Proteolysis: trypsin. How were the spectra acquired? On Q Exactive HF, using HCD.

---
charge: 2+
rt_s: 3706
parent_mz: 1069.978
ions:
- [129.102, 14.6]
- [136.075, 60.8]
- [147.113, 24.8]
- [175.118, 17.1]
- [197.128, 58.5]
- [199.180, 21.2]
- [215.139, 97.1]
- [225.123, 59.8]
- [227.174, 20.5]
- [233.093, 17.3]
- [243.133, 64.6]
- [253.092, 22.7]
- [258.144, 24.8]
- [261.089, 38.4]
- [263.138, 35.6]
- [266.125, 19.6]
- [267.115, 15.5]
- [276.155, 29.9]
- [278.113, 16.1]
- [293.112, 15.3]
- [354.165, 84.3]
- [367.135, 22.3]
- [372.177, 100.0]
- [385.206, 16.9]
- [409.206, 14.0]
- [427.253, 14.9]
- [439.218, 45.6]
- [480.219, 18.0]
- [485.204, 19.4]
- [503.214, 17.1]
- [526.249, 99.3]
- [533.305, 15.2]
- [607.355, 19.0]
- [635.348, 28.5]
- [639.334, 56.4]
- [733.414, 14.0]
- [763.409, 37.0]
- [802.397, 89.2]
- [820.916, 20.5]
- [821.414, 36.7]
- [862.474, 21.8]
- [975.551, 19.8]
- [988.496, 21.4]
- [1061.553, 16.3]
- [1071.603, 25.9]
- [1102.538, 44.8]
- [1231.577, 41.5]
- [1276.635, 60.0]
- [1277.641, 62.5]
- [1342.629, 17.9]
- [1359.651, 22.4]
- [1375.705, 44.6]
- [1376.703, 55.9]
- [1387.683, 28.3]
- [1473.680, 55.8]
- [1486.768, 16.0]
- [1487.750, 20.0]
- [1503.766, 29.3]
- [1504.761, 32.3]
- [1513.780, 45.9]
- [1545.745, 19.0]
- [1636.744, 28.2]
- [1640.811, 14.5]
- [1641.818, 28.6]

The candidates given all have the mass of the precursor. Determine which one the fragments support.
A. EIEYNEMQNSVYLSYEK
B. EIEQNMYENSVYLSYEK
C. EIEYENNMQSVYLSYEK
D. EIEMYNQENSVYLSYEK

Final answer: D, EIEMYNQENSVYLSYEK.

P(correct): 99%
Fragment ions:
| m/z | ion |
|---|---|
| 129.102 | y1-H2O |
| 136.075 | immonium Y |
| 147.113 | y1 |
| 215.139 | a2 |
| 225.123 | b2-H2O |
| 233.093 | internal EM-CO |
| 243.133 | b2 |
| 258.144 | y2-H2O |
| 261.089 | internal EM |
| 263.138 | internal VY |
| 276.155 | y2 |
| 278.113 | internal YN |
| 293.112 | internal YE |
| 354.165 | b3-H2O |
| 372.177 | b3 |
| 439.218 | y3 |
| 485.204 | b4-H2O |
| 503.214 | b4 |
| 526.249 | y4 |
| 639.334 | y5 |
| 802.397 | y6 |
| 988.496 | y8 |
| 1102.538 | y9 |
| 1231.577 | y10 |
| 1359.651 | y11 |
| 1473.680 | y12 |
| 1636.744 | y13 |